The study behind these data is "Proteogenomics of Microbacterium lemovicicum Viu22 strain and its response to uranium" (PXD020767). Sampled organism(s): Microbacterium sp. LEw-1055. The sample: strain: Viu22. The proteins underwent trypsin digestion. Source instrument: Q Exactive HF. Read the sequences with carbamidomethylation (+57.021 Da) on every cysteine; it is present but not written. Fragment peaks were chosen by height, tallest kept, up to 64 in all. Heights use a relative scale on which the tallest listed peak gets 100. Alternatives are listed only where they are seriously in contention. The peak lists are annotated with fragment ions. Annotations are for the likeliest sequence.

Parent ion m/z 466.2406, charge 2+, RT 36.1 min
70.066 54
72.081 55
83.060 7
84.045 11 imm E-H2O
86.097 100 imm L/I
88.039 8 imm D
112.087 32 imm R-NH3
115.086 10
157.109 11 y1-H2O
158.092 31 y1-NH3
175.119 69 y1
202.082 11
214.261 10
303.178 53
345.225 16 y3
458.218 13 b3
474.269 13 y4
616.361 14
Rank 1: RWDEIGR (confidence 0.95)
Modified residues: none; Chemical formula: C40H62N14O12; Error: -0.6 ppm; Explained intensity: 59%; Bonds covered: 3 of 6; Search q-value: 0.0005; Precursor neutral mass: 930.467 Da